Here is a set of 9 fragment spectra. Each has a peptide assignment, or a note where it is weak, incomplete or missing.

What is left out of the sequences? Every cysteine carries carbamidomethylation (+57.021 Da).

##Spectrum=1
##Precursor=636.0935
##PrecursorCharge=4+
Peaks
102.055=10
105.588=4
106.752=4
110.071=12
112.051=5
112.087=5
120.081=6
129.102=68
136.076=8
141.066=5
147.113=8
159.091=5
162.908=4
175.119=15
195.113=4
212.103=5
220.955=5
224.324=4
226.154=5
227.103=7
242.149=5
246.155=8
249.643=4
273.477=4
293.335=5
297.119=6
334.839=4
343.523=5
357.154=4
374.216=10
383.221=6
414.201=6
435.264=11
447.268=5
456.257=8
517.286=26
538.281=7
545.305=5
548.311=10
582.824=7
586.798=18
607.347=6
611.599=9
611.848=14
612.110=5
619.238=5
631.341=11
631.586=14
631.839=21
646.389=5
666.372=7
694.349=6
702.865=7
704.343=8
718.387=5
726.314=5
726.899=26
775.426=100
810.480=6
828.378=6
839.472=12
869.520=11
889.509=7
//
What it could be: unknown
Measured neutral mass: 2540.345 Da

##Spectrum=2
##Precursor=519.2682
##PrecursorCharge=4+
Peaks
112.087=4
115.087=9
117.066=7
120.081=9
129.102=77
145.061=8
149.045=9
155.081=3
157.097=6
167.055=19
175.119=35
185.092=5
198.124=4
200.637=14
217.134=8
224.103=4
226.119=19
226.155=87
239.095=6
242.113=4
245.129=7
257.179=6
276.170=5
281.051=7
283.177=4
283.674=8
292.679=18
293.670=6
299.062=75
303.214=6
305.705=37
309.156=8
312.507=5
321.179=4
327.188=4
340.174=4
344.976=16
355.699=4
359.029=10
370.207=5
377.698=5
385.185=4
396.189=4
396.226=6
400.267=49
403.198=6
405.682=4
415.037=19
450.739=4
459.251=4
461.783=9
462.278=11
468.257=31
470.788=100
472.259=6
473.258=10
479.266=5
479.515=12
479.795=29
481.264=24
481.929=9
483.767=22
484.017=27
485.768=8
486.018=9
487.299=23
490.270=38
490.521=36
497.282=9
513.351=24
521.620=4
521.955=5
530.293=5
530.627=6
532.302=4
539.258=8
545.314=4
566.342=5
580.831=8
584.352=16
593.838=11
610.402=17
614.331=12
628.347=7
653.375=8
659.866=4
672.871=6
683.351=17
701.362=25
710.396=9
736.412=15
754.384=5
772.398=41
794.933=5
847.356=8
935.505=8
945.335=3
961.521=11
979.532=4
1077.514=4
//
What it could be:
1) SGPKPFSAPKPQTS[Phospho]PSPKR [98%]
PTMs: phosphorylation on S14 | Error: +1.4 ppm | Intensity explained: 28% | Source protein: Adenylyl cyclase-associated protein 1 (CAP1, Q01518) | Measured neutral mass: 2073.044 Da
Explained peaks: {"y1": 175.119, "y2": 303.214, "y3": 400.267, "y3^2": 200.637, "y4": 487.299, "y5": 584.352, "y5^2": 292.679, "y9": 1077.514, "y9^2": 539.258, "b2": 145.061, "b3": 242.113, "b4": 370.207, "b6": 614.331, "b7": 701.362, "b8": 772.398, "y5-18": 566.342, "y5-18^2": 283.674, "y6-98": 653.375, "y6-98^2": 327.188, "b3-18": 224.103, "b7-18": 683.351, "b8-18": 754.384, "b8-18^2": 377.698, "b10-18": 979.532, "b10-18^2": 490.270, "a2": 117.066, "internal GPK": 283.177, "internal PFSA": 403.198, "internal PKPFSA": 628.347, "imm. R-17": 112.087, "imm. F": 120.081}

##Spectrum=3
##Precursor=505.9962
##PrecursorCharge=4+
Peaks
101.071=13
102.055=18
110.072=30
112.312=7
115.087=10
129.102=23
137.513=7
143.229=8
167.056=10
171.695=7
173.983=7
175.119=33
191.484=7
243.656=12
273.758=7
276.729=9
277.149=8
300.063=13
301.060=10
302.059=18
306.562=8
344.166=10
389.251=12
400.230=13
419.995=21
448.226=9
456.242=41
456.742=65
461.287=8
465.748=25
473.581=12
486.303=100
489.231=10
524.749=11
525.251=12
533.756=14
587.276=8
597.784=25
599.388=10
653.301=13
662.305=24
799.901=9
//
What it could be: unknown
Measured neutral mass: 2019.956 Da

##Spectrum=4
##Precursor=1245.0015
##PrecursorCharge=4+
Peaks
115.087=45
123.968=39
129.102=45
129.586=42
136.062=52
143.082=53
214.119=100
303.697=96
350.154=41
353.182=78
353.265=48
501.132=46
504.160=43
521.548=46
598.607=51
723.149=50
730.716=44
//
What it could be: unidentified
Measured neutral mass: 4975.977 Da

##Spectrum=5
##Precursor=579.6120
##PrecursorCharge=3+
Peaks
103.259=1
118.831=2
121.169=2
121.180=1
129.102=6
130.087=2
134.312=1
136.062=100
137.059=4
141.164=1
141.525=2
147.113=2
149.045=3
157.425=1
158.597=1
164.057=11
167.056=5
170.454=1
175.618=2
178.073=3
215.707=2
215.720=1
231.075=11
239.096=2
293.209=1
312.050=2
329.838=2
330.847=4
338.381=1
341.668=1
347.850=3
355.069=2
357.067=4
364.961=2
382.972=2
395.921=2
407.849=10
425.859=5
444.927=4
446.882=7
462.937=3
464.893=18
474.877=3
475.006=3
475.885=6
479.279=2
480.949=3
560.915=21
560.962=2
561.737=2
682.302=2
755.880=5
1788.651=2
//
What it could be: unassigned
Measured neutral mass: 1735.814 Da

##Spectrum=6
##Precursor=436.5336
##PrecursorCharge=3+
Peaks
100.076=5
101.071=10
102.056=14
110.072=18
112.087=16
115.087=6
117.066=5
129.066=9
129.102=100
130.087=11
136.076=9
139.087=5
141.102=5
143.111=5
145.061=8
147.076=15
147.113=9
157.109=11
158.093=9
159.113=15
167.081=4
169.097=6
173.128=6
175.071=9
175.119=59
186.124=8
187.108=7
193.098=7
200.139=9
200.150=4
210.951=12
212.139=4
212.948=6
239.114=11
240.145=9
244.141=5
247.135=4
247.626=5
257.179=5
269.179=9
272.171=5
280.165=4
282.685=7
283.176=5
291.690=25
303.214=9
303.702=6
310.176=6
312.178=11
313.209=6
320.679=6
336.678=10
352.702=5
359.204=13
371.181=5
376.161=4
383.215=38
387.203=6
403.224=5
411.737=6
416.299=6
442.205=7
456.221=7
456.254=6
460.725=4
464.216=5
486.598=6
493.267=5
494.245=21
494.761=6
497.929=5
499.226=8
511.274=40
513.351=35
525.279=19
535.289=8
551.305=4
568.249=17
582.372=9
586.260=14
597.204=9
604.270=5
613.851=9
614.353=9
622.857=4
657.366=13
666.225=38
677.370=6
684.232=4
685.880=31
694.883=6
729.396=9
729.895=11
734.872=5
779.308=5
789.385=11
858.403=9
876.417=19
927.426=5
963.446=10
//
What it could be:
1) SRS[Phospho]EGSIQAHR [85%]
2) S[Phospho]RSEGSIQAHR [10%]
The fragments leave the site open.
PTMs: phosphorylation on S3 | Error: +0.8 ppm | Intensity explained: 31% | Source protein: Protein FAM13A (FAM13A, O94988) | Measured neutral mass: 1306.579 Da
Explained peaks for the leading candidate: {"y1": 175.119, "y2": 312.178, "y3": 383.215, "y4": 511.274, "b2": 244.141, "b5": 597.204, "b6": 684.232, "y1-18": 157.109, "y1-17": 158.093, "y4-18": 493.267, "y4-17": 494.245, "y4-17^2": 247.626, "b4-98": 442.205, "b5-98": 499.226, "b6-98": 586.260, "b6-18": 666.225, "b7-18": 779.308, "imm. Q": 101.071, "imm. E": 102.056, "imm. H": 110.072, "imm. R-17": 112.087}

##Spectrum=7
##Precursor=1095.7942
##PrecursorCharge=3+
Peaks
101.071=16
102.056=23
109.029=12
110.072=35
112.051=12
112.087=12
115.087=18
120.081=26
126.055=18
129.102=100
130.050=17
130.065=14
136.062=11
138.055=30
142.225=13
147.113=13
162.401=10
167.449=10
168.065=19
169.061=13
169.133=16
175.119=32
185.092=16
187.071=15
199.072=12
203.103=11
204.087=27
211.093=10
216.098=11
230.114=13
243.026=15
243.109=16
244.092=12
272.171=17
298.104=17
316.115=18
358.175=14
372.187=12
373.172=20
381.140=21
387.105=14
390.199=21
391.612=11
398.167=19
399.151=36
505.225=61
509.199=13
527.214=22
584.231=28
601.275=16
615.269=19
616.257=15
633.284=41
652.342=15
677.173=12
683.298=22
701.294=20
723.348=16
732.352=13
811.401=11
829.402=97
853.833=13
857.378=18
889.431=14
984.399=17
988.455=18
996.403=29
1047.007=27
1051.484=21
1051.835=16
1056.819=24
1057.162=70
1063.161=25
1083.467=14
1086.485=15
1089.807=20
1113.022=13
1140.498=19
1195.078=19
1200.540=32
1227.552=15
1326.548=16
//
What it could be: not identified
Measured neutral mass: 3284.361 Da

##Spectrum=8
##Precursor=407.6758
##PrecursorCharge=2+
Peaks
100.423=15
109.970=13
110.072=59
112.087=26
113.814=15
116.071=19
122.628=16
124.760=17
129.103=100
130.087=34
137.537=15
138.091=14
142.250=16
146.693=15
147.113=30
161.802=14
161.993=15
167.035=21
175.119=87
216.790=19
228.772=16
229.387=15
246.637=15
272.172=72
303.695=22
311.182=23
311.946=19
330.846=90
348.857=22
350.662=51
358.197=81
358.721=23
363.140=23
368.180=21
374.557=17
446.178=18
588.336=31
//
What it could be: no reliable match
Measured neutral mass: 813.337 Da

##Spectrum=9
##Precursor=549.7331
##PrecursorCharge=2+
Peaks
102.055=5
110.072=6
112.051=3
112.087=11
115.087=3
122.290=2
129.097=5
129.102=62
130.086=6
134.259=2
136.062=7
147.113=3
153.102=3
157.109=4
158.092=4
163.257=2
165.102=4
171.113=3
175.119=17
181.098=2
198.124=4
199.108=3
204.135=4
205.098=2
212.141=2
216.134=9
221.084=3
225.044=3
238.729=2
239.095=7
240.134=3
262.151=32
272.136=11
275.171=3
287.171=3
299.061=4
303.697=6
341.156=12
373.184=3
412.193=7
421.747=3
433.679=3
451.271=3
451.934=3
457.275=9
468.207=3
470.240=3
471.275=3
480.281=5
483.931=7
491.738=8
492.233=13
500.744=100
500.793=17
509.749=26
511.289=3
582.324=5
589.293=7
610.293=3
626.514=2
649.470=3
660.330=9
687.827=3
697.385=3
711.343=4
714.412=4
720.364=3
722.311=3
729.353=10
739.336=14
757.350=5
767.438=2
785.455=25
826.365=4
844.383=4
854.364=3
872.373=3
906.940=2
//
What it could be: no peptide assigned
Measured neutral mass: 1097.452 Da

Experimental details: This one is from Homo sapiens. Recorded on Q Exactive HF.